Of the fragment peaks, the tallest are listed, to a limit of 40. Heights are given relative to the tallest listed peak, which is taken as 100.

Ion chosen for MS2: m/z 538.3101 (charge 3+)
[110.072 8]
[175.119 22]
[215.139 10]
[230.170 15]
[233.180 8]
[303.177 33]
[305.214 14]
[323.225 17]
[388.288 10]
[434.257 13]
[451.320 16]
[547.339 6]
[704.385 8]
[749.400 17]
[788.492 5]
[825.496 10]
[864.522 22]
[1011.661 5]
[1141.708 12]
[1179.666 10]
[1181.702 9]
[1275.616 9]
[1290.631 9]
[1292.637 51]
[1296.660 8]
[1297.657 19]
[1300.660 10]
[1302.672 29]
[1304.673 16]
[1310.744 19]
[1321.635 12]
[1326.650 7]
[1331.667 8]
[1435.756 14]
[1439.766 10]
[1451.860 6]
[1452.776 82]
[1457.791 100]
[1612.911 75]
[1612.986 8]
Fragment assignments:
175.119,y1
303.177,y2
305.214,cleaved tag
434.257,b1
547.339,b2
749.400,b4
864.522,y4
1179.666,y7
1181.702,b5
1310.744,b6
1612.911,p
Best hit: [TMTpro]-ELSDK[TMTpro]EQR
Reliability: very high
Mods: a TMTpro tag on the N-terminus and a TMTpro tag on K5
Molecular formula: C56[13C]14H119N15[15N]4O23
Precursor error: +0.5 ppm
Bonds covered: 6 of 7
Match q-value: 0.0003
Source protein: Methylmalonic aciduria type A protein, mitochondrial isoform X1 (MMAA, A0A9F2R6S9)
Position in protein: 76-83
Species: Python bivittatus
Measured neutral mass: 1611.908 Da
Order not shown by the fragments: S3-D4

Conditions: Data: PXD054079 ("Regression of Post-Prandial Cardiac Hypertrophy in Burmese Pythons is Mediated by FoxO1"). Taxonomy: Python bivittatus. Sample details: material: heart ventricle tissue; mixed: pooled feeding timepoints (TMT multiplex). The enzyme used for digestion was trypsin. Instrument for these spectra: Q Exactive HF-X. The software merged each recognised isotope cluster into one peak at charge 1.